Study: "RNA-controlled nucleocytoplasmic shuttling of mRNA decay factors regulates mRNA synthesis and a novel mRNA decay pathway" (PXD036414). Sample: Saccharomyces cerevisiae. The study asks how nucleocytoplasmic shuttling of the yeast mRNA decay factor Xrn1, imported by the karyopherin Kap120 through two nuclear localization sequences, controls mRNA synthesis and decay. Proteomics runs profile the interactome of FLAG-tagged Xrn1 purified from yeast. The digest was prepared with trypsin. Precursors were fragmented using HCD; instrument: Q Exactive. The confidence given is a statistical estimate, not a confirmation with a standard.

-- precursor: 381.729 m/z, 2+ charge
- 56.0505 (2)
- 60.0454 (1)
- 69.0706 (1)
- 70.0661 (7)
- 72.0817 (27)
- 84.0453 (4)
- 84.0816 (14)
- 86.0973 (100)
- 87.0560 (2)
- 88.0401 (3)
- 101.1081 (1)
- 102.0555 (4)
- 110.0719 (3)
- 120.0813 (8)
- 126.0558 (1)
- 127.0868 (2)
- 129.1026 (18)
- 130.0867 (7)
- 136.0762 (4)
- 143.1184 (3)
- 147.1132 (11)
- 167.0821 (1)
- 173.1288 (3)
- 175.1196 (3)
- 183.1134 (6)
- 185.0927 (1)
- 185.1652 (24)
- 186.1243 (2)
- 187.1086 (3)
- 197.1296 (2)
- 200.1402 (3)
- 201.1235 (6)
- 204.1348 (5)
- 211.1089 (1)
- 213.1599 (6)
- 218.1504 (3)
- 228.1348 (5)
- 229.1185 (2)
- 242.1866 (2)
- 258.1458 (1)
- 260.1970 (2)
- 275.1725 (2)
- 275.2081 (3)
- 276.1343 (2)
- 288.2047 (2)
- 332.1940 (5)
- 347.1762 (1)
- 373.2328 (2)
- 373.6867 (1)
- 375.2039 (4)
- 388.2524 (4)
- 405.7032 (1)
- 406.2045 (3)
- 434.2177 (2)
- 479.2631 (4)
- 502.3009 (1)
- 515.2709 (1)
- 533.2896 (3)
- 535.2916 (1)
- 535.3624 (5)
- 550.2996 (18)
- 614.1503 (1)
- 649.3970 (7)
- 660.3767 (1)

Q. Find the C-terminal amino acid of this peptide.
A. Lysine, K.

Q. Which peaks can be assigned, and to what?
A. 147.1132 is y(1), 204.1348 is y(2), 275.1725 is y(3), 332.1940 is y(4), 479.2631 is y(5), 550.2996 is y(6), 213.1599 is b(2), 129.1026 is y(1)-H2O, 130.0867 is y(1)-NH3, 186.1243 is y(2)-H2O, 187.1086 is y(2)-NH3, 258.1458 is y(3)-NH3, 185.1652 is a(2), 276.1343 is internal AFG, 375.2039 is internal VAFG, 72.0817 is immonium V, 84.0816 is immonium K-NH3, 86.0973 is immonium L/I, 101.1081 is immonium K, 120.0813 is immonium F

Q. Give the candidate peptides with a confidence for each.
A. IVAFGAGK, 99%

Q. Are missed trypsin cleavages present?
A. Missed sites: 0.

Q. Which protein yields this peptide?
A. Elongator complex protein 2 (ELP2, P42935), residues 29 to 36.

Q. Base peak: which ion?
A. Peak at m/z 86.0973, assigned immonium L/I: the immonium ion of leucine or isoleucine.